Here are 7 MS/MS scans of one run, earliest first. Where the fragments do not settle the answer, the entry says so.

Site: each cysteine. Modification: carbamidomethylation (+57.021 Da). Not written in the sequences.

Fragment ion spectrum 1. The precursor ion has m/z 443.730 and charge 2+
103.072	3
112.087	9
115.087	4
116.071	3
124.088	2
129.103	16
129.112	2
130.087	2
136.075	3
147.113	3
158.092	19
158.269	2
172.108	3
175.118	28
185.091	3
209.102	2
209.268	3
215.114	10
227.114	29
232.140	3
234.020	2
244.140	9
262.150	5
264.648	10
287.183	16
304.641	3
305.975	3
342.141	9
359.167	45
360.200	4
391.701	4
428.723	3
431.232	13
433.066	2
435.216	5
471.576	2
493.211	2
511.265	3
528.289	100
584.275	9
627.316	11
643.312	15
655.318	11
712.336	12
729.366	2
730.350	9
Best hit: SRDPAGAGR
Estimated confidence: confident, 99%
Monoisotopic mass: 885.4417 Da
Source protein: Enoyl-CoA hydratase domain-containing protein 3, mitochondrial (ECHDC3, Q96DC8)
Protein's organism: Homo sapiens
Fragment ions: y1 at 175.118; y2 at 232.140; y4 at 360.200; y5 at 431.232; y6 at 528.289; y6(2+) at 264.648; y7 at 643.312; b2 at 244.140; b3 at 359.167; b6 at 584.275; b7 at 655.318; b8 at 712.336; y1-17 at 158.092; y2-17 at 215.114; y6-17 at 511.265; y8-17(2+) at 391.701; b2-17 at 227.114; b3-17 at 342.141; a7 at 627.316; p-17(2+) at 435.216; Imm-R-17 at 112.087; Imm-R at 129.112

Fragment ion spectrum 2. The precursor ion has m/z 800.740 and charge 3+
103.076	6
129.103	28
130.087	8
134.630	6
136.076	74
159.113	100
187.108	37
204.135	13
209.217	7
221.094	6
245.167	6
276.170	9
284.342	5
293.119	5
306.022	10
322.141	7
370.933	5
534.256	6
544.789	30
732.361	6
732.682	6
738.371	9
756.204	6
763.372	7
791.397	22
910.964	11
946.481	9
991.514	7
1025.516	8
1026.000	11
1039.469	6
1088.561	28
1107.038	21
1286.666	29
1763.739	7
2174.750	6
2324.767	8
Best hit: SVYGTAEFKEPTPSLTASRGDGK via the M+2 peak
Estimated confidence: fairly confident, 90%
Monoisotopic mass: 2397.1812 Da
Source protein: Uncharacterized protein MISP3 (MISP3, Q96FF7)
Protein's organism: Homo sapiens
Fragment ions: y2 at 204.135; y8 at 791.397; y10 at 991.514; y11 at 1088.561; y11(2+) at 544.789; y13 at 1286.666; b2 at 187.108; y1-18 at 129.103; y1-17 at 130.087; a2 at 159.113; int(FK) at 276.170; int(YGT) at 322.141; int(EFKE) at 534.256; Imm-Y at 136.076

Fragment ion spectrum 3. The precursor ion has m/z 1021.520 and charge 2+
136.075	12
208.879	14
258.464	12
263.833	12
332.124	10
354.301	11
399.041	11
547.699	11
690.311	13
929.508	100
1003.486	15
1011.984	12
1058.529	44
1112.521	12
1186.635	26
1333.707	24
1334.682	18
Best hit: SVYGTAEFKEPTPSLTASR via the M+1 peak
Estimated confidence: tentative, 60%
Alternative assignments: anything else, tentative, 40%
Fragment ions: y9 at 929.508; y11 at 1186.635; y12 at 1333.707; b10 at 1112.521; b7-18 at 690.311; Imm-Y at 136.075

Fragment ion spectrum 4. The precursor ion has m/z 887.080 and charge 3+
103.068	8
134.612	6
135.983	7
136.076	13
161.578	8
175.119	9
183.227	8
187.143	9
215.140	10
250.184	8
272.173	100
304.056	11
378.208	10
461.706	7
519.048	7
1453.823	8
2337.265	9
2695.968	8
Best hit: TIYFFGDKTMPGGNDHEIFTDPR via the M+1 peak
Estimated confidence: tentative, 45%
Alternative assignments: TIYFFGDKTMPGGN[+0.9840]DHEIFTDPR, doubtful, 15%; anything else, tentative, 40%
Deamidation and a 13C precursor both add about 1 Da.
Fragment ions for the leading candidate: y1 at 175.119; y2 at 272.173; b2 at 215.140; b3 at 378.208; a2 at 187.143; Imm-Y at 136.076

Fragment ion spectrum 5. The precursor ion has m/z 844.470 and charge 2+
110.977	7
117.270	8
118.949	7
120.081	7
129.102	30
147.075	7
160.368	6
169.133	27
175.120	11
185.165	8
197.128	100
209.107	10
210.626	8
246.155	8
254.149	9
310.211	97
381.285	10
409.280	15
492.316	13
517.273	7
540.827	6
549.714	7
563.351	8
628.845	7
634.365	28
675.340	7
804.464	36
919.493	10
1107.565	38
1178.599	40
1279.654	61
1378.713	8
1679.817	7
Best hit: [+26.0157]-VALVTASTDGIGFAIAR
Estimated confidence: fairly confident, 85%
Alternative assignments: anything else, doubtful, 15%
Monoisotopic mass: 1686.9305 Da
Fragment ions: y1 at 175.120; y2 at 246.155; y6 at 634.365; y8 at 804.464; y9 at 919.493; y11 at 1107.565; y12 at 1178.599; y13 at 1279.654; y14 at 1378.713; b2 at 197.128; b3 at 310.211; b4 at 409.280; b5-18 at 492.316; b6-18 at 563.351; a2 at 169.133; a4 at 381.285; Imm-F at 120.081

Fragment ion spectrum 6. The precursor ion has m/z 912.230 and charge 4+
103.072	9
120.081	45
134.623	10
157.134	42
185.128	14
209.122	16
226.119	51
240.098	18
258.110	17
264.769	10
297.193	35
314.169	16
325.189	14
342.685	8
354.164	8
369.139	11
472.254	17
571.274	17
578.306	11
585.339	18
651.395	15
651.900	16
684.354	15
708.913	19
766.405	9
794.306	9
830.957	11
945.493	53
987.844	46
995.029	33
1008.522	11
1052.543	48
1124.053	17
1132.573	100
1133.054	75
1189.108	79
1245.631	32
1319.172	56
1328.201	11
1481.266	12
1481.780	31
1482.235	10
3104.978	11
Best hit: ALEQELPGAVFILCDVTQEDDVKTLVSETIRR via the M+1 peak
Estimated confidence: fairly confident, 90%
Monoisotopic mass: 3643.8767 Da
Source protein: L-fucose dehydrogenase (HSD17B14, Q9BPX1)
Protein's organism: Homo sapiens
Fragment ions: y11(2+) at 651.395; y12(2+) at 708.913; y14(2+) at 830.957; y16(2+) at 945.493; y17(2+) at 995.029; y18(2+) at 1052.543; y19(2+) at 1132.573; y20(2+) at 1189.108; y21(2+) at 1245.631; y22(2+) at 1319.172; y26(2+) at 1481.266; y26(3+) at 987.844; b2 at 185.128; b3 at 314.169; b5 at 571.274; b6 at 684.354; b10 at 1008.522; y19-17(2+) at 1124.053; a2 at 157.134; int(PGA) at 226.119; int(EQ-18) at 240.098; int(EQ) at 258.110; int(PGAVF) at 472.254; int(PGAVFI) at 585.339; Imm-F at 120.081; y11(2+) isotope at 651.900; y26(2+) isotope at 1481.780

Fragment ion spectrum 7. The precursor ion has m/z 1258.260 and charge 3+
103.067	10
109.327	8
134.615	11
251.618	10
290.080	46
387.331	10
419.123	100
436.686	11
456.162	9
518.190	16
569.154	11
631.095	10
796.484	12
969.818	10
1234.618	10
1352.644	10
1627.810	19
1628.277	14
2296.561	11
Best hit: CEEVPEAYVDIHTGLSGSGVAFVCAFSEALAEGAVK via the M+3 peak
Estimated confidence: tentative, 60%
Alternative assignments: anything else, tentative, 40%
Fragment ions: y13 at 1352.644; b2 at 290.080; b3 at 419.123; b4 at 518.190

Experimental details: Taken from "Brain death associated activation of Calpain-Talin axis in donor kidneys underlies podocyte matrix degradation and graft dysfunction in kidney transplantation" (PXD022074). Species of origin: Homo sapiens. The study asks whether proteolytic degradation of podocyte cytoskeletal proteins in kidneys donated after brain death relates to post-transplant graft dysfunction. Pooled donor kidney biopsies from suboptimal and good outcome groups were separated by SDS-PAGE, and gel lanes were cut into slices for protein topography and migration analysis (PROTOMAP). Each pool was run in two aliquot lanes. Sample details: run type: fraction series; material: kidney cortex biopsy, pooled; fraction: gel slice 18. enzyme=trypsin. Acquisition was done on Q Exactive HF.